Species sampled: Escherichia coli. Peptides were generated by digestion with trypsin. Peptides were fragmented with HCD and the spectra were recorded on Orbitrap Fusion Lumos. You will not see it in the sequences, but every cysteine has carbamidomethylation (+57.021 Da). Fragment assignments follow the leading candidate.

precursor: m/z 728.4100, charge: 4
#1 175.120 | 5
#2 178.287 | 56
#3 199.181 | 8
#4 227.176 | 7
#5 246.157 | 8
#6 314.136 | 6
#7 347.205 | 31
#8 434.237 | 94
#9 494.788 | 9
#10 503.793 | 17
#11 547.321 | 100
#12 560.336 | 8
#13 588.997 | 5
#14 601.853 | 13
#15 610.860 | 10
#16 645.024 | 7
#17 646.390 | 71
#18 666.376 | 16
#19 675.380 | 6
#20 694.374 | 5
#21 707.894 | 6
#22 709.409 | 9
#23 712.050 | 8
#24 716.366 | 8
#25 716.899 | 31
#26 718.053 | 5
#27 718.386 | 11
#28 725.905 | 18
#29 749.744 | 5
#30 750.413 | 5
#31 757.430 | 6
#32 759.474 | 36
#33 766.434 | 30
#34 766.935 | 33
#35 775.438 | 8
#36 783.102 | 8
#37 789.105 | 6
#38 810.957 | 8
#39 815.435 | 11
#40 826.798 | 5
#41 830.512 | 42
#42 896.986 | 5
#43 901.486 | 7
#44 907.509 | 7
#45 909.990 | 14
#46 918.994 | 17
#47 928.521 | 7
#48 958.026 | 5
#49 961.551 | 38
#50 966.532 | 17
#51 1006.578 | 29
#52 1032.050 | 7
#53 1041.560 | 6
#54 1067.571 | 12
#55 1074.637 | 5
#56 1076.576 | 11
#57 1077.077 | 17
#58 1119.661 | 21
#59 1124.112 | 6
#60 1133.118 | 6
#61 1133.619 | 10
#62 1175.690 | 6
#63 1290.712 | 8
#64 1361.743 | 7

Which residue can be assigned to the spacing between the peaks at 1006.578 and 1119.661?
Observed difference: 113.083. Matching residue: leucine or isoleucine (L/I). Residue mass: 113.084.

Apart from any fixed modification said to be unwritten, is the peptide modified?
Modifications to report: none.

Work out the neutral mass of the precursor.
2909.611 Da, calculated as (m/z − 1.00728) × 4.

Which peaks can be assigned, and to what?
175.120 y1 +R | 246.157 y2 +A | 347.205 y3 +T | 434.237 y4 +S | 547.321 y5 +L | 646.390 y6 +V | 759.474 y7 +L | 830.512 y8 +A | 961.551 y9 +M | 1074.637 y10 +L | 1175.690 y11 +T | 1290.712 y12 +D | 1361.743 y13 +A | 227.176 b2 +IL | 709.409 b6 | 907.509 b8 +PT | 1006.578 b9 +V | 503.793 b9(2+) | 1119.661 b10 +L | 560.336 b10(2+) | 610.860 b11(2+) +T | 675.380 b12(2+) +E | 725.905 b13(2+) +T | 775.438 b14(2+) +V | 810.957 b15(2+) +A | 918.994 b17(2+) +DT | 1076.576 b20(2+) +LMA | 1133.118 b21(2+) +L | 494.788 b9-H2O(2+) | 601.853 b11-H2O(2+) | 666.376 b12-H2O(2+) | 716.899 b13-H2O(2+) | 766.434 b14-H2O(2+) | 909.990 b17-H2O(2+) | 966.532 b18-H2O(2+) | 1032.050 b19-H2O(2+) | 1067.571 b20-H2O(2+) | 1124.112 b21-H2O(2+) | 199.181 a2 | 766.935 b14-H2O(2+) 13C | 1077.077 b20(2+) 13C | 1133.619 b21(2+) 13C

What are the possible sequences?
ILLMHTPTVLTETVADTLMALVLSTAR (high, 99%)

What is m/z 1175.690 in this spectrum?
Ion: y11. m/z: 1175.690. Corresponds to the last 11 residues (TLMALVLSTAR), charge 1+.

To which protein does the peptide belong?
Glyoxylate/hydroxypyruvate reductase B (tkrA, P58220), residues 90 to 116.

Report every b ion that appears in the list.
b2, b6, b8, b9, b10, b11, b12, b13, b14, b15, b17, b20 and b21.